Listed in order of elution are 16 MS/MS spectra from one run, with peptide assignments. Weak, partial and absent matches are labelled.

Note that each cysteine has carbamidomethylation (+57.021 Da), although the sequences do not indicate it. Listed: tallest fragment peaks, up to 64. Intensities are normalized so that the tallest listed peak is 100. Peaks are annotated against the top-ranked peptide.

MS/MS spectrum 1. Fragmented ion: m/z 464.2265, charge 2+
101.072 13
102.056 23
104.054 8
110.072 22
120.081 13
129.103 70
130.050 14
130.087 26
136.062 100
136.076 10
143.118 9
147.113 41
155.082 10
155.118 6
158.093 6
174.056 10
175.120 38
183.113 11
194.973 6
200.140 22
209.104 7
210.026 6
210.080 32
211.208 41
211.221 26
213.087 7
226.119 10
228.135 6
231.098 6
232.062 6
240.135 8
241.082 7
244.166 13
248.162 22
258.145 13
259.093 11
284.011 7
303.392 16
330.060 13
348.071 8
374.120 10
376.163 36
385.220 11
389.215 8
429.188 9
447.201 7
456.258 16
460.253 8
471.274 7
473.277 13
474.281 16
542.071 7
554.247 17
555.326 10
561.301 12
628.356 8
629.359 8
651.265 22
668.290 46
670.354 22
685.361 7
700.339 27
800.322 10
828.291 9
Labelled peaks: no assignments
Likeliest peptide: no peptide assigned

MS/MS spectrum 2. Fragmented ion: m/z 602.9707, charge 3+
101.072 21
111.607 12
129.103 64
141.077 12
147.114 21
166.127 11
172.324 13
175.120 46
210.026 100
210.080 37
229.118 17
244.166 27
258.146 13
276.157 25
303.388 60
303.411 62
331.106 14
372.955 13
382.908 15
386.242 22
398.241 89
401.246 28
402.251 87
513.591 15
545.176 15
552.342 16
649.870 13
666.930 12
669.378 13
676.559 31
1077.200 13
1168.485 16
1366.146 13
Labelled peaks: no assignments
Likeliest peptide: unknown

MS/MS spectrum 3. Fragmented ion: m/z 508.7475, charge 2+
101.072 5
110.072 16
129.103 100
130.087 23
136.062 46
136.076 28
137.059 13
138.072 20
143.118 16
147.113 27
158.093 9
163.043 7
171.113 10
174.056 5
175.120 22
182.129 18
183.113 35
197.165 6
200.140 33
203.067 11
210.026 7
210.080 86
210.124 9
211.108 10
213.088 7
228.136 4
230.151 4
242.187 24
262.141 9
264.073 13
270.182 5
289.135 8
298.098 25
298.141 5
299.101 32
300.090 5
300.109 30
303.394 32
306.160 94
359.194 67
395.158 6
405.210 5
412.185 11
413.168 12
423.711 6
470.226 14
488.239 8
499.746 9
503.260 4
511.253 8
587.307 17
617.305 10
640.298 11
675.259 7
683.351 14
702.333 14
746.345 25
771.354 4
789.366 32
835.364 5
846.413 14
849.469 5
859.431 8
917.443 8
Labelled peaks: 147.113: y1 | 262.141: y2 | 359.194: y3 | 488.239: y4 | 587.307: y5 | 702.333: y6 | 789.366: y7 | 228.136: b2 | 129.103: y1-H2O | 130.087: y1-NH3 | 470.226: y4-H2O | 771.354: y7-H2O | 210.124: b2-H2O | 211.108: b2-NH3 | 298.141: b3-NH3 | 412.185: b4-H2O | 413.168: b4-NH3 | 511.253: b5-H2O | 640.298: b6-H2O | 101.072: a1 | 200.140: a2 | 499.746: precursor-H2O++
Likeliest peptide: QVSDVEPDK (prob. 0.90)
Molecular formula: C42H69N11O18
Error: -1.7 ppm
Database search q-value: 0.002

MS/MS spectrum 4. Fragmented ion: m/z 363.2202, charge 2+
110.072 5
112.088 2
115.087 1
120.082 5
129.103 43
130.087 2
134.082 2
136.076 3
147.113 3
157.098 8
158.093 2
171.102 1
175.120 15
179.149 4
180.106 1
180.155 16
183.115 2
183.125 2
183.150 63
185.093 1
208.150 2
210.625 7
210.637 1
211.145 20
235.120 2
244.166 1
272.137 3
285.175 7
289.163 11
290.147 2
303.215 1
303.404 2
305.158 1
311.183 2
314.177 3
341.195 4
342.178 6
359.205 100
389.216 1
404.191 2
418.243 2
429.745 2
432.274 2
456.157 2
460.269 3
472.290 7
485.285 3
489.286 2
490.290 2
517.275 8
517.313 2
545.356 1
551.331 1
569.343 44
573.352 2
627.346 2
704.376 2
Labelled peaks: 175.120: y1 | 359.205: y3 | 472.290: y4 | 569.343: y5 | 285.175: y5++ | 157.098: b2 | 158.093: y1-NH3 | 341.195: y3-H2O | 342.178: y3-NH3 | 551.331: y5-H2O | 129.103: a2 | 183.150: int(PI-CO) | 185.093: int(PS) | 211.145: int(PI) | 112.088: imm(R-NH3)
Likeliest peptide: GVPIPSR (prob. 0.65)

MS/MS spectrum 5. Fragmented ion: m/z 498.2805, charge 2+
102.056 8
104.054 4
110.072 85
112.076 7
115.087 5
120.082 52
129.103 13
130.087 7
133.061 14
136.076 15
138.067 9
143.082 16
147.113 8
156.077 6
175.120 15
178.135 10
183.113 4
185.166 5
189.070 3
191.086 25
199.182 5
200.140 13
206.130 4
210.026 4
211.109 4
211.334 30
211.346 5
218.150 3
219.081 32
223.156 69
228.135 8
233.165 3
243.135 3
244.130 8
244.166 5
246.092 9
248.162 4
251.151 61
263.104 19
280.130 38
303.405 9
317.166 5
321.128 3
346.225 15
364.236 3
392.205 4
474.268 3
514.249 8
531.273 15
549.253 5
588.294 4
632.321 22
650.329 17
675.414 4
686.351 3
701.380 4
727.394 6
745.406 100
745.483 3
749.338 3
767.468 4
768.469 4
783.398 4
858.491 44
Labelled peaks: 175.120: y1 | 632.321: y5 | 745.406: y6 | 858.491: y7 | 251.151: b2 | 364.236: b3 | 727.394: y6-H2O | 346.225: b3-H2O | 223.156: a2 | 110.072: imm(H)
Likeliest peptide: HLIPSLCR (prob. 0.55)

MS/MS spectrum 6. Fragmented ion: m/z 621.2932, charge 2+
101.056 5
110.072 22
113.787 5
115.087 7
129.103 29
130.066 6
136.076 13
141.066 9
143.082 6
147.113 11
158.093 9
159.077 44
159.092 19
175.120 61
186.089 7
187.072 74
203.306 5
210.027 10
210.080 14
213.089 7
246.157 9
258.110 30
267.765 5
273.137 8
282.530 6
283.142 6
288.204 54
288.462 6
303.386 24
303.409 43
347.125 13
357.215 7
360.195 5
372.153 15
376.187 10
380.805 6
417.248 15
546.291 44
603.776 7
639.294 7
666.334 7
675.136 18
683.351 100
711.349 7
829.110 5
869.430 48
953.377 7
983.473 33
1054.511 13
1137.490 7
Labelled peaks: no assignments
Likeliest peptide: no confident match
A peptide near this m/z would explain some peaks: DAANWHEEIR, 2+, precursor 620.79. Ions: 175.120: y1 | 187.072: b2 | 258.110: b3 | 288.204: y2 | 372.153: b4 | 417.248: y3 | 546.291: y4 | 683.351: y5 | 869.430: y6 | 953.377: b8 | 983.473: y7 | 1054.511: y8

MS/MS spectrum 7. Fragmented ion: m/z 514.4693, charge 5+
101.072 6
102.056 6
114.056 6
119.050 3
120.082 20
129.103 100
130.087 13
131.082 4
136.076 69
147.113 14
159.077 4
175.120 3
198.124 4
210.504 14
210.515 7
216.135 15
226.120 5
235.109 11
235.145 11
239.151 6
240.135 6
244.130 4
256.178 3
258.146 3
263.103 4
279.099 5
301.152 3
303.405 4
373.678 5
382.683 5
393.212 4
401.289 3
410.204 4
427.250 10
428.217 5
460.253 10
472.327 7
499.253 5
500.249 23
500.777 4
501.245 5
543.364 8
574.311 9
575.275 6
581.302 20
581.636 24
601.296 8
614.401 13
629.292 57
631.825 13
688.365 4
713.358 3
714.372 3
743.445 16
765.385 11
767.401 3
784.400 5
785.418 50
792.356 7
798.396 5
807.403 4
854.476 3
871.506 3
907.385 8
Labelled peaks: 147.113: y1 | 581.302: y15+++ | 714.372: y19+++ | 114.056: b1 | 428.217: b4 | 499.253: b5 | 784.400: b21+++ | 129.103: y1-H2O | 130.087: y1-NH3 | 410.204: b4-H2O | 226.120: int(PAG) | 102.056: imm(E) | 120.082: imm(F) | 136.076: imm(Y) | 581.636: y15+++ isotope
Likeliest peptide: (+42.01)-ADKAAAEKPAGRPMRYPYTFSAK (prob. 0.40)

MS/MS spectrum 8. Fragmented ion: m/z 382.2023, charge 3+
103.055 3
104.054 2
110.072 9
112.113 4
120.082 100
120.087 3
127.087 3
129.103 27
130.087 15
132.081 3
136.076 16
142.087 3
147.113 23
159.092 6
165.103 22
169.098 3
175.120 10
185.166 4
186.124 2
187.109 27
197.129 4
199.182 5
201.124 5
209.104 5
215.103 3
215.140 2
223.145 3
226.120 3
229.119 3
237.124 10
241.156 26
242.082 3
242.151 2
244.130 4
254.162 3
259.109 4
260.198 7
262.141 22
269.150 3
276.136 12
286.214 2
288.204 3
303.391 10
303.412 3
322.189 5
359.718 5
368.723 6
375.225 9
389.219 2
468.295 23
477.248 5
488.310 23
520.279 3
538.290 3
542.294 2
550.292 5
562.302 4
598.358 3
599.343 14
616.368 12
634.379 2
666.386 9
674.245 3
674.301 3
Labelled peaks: 147.113: y1 | 260.198: y2 | 538.290: y4 | 666.386: y5 | 215.103: b2 | 129.103: y1-H2O | 130.087: y1-NH3 | 520.279: y4-H2O | 187.109: a2 | 136.076: imm(Y)
Likeliest peptide: DVTYKDYLK (prob. 0.85)
Molecular formula: C53H81N11O17
Error: +3.4 ppm
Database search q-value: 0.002

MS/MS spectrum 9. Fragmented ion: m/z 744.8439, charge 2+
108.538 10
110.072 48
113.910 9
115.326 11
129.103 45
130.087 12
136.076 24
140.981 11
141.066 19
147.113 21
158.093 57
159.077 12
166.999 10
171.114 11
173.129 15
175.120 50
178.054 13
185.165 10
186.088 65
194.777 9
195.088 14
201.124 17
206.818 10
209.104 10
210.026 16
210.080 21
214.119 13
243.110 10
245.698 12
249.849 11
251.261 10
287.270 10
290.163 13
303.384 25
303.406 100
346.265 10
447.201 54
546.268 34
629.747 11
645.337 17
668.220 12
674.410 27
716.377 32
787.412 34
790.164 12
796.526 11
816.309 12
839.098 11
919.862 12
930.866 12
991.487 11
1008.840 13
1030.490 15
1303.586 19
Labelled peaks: no assignments
Likeliest peptide: unassigned

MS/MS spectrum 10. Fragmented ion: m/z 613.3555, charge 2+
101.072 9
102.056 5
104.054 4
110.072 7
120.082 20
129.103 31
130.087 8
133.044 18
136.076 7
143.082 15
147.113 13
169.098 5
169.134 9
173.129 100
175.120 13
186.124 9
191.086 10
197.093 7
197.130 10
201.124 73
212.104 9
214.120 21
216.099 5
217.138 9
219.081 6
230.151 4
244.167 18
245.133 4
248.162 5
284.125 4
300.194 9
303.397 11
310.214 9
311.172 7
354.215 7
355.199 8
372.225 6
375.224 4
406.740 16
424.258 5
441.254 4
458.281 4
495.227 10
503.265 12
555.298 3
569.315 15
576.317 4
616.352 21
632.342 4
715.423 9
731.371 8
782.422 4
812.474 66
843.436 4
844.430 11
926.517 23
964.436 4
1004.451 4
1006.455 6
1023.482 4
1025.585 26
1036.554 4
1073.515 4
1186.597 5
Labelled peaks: 147.113: y1 | 244.167: y2 | 372.225: y3 | 503.265: y4 | 616.352: y5 | 715.423: y6 | 812.474: y7 | 406.740: y7++ | 926.517: y8 | 1025.585: y9 | 201.124: b2 | 300.194: b3 | 129.103: y1-H2O | 130.087: y1-NH3 | 354.215: y3-H2O | 355.199: y3-NH3 | 173.129: a2 | 169.134: int(PV-CO) | 186.124: int(VN-CO) | 197.130: int(PV) | 212.104: int(NP) | 214.120: int(VN) | 217.138: int(LM-CO) | 245.133: int(LM) | 310.214: int(PVL) | 311.172: int(VNP) | 424.258: int(NPVL) | 441.254: int(PVLM) | 569.315: int(PVLMQ) | 101.072: imm(Q) | 104.054: imm(M)
Likeliest peptide: TVVNPVLMQPK (prob. 0.60); or SIVNPVLMQPK (prob. 0.35)
More than one sequence is compatible with the scan.

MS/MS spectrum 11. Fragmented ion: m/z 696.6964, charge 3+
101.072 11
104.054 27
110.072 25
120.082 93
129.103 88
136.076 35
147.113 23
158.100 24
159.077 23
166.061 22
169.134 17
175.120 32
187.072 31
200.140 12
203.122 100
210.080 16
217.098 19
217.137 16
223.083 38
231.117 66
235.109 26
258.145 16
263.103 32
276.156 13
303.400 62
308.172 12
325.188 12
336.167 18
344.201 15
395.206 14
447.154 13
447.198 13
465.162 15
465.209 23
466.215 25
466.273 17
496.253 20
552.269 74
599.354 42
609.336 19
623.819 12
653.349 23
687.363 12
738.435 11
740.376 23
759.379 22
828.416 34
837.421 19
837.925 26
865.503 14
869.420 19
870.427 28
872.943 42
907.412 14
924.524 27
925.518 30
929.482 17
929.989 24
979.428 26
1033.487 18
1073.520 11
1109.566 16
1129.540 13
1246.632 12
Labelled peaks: no assignments
Likeliest peptide: no confident match
A peptide near this m/z would explain some peaks: DAGNYEMITGYR, 2+, precursor 695.31. Ions: 175.120: y1 | 187.072: b2 | 395.206: y3 | 496.253: y4 | 609.336: y5 | 740.376: y6 | 869.420: y7

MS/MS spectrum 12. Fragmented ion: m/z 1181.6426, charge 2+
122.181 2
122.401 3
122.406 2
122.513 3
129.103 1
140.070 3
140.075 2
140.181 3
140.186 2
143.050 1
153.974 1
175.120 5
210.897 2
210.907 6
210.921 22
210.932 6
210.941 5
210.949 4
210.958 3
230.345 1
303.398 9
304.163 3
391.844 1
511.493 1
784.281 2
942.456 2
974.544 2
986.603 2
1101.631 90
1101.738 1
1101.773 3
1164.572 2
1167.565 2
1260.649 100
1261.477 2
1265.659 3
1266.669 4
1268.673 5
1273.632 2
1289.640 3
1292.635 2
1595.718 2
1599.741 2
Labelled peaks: no assignments
Likeliest peptide: not identified

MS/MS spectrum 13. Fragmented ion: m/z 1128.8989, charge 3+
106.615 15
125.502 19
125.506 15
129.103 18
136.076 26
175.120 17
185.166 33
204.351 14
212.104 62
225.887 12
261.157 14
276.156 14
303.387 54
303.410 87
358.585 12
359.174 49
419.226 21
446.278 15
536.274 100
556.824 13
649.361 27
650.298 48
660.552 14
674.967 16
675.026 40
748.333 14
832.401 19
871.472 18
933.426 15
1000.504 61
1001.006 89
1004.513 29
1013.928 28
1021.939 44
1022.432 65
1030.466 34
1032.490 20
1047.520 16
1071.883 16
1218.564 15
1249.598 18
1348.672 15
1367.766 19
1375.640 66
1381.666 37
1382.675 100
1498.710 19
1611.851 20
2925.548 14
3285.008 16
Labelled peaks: no assignments
Likeliest peptide: no peptide assigned

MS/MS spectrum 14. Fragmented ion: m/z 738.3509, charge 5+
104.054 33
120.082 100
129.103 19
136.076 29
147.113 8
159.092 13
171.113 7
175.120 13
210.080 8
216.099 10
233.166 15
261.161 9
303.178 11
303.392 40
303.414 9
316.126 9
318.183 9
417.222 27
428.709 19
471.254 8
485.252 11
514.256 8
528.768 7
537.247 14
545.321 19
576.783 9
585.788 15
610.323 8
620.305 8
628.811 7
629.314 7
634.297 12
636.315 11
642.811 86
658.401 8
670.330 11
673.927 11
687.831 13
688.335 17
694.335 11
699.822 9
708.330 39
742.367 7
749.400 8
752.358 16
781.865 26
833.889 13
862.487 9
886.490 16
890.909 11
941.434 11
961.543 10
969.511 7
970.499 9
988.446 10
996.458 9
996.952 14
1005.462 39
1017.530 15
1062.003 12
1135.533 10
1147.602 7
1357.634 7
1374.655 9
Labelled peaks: no assignments
Likeliest peptide: no confident match
A peptide near this m/z would explain some peaks: SEIGEVLLVGGM(+15.99)TR, 2+, precursor 738.90. Ions: 175.120: y1 | 537.247: y5 | 636.315: y6 | 749.400: y7 | 862.487: y8 | 961.543: y9

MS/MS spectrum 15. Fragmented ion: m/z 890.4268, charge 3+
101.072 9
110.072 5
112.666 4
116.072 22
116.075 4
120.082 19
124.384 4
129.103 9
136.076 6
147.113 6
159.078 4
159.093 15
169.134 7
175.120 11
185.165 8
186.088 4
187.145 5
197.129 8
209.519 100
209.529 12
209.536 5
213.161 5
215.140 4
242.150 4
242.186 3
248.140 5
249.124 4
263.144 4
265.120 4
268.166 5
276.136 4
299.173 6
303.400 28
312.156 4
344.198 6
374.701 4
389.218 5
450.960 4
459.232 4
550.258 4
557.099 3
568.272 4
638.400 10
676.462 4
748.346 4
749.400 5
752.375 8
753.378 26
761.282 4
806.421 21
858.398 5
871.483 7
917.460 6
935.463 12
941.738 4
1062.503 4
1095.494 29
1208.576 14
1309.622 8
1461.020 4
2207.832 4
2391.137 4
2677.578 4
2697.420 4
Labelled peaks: 175.120: y1 | 749.400: y6 | 806.421: y7 | 935.463: y8 | 1095.494: y9 | 1208.576: y10 | 1309.622: y11 | 276.136: b2 | 389.218: b3 | 748.346: b6 | 917.460: y8-H2O | 459.232: y8-H2O++ | 858.398: b7-H2O | 101.072: a1 | 248.140: a2 | 120.082: imm(F)
Likeliest peptide: QFIQCAQGQADLTLCEGFNEALR (prob. 0.90)
Molecular formula: C113H177N33O38S2
Error: +7.9 ppm
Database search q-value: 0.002

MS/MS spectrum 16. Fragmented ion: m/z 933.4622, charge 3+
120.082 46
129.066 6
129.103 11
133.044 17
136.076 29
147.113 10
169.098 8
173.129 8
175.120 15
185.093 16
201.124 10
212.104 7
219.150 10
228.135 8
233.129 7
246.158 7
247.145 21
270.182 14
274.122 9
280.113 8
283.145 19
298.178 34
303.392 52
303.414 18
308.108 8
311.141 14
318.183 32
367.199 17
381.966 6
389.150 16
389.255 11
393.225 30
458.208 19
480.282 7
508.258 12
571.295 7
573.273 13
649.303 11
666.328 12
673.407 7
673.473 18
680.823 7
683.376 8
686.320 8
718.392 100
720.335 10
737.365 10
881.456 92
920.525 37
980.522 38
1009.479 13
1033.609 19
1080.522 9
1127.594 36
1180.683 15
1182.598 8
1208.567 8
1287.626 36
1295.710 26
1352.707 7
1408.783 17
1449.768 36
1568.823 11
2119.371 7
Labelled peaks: no assignments
Likeliest peptide: unassigned

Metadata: Taxon: Drosophila melanogaster. Protease: trypsin. Fragmentation used: HCD.